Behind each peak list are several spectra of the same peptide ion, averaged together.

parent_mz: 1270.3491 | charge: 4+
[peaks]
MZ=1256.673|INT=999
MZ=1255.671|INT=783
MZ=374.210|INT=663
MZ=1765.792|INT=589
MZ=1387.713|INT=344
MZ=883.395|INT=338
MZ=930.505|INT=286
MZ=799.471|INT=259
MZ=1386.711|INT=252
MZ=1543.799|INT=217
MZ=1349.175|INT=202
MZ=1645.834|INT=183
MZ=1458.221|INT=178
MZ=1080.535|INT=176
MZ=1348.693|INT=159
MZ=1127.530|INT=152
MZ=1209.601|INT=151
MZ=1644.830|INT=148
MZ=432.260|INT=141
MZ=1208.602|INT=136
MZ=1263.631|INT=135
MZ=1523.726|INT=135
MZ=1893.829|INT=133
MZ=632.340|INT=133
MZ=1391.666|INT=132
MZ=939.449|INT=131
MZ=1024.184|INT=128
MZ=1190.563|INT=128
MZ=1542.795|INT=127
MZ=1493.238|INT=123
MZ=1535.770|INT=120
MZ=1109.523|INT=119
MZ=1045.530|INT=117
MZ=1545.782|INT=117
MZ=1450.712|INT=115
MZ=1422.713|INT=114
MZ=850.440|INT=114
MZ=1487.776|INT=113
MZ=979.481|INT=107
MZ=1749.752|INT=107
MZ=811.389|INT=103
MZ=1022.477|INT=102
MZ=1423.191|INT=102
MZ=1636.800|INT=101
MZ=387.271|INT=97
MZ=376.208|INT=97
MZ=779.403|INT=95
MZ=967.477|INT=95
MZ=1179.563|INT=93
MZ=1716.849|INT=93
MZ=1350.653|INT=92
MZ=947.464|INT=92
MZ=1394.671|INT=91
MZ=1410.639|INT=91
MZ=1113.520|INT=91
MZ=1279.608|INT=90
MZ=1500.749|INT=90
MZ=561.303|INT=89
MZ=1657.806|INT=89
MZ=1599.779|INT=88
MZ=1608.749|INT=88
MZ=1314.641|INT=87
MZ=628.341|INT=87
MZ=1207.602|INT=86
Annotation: y3 (432.260), y4 (561.303), y5 (632.340), y6 (779.403), y7 (850.440), y8 (979.481), y9 (1080.535), y10 (1208.602), y11 (1279.608), y15 (1765.792), y15²⁺ (883.395), y17 (1893.829), y21²⁺ (1190.563), b7 (811.389), b8 (939.449), b10 (1127.530), b13 (1410.639), b14 (1523.726), b15 (1636.800), b21²⁺ (1179.563), b9-H2O (1022.477), b10-H2O (1109.523), y10+i (1209.601)
First choice: TTHQETLQTSPDAILN[+0.9840]C[+57.0215]MTTIIIN[+0.9840]PELFGAPDC[+57.0215]NAQTEAFAEWVK
Assignment confidence: 90%
PTMs: deamidation on N16, carbamidomethylation on C17, deamidation on N24 and carbamidomethylation on C33
Calculated mass: 5077.3671 Da
Share of listed intensity explained: 31%
Cleavages seen: 19 of 44
Source protein: Hydroxycarboxylate dehydrogenase B (hcxB, P30178)
Location: 255-299

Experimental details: The sample under study is from Escherichia coli. Ions fragmented via HCD.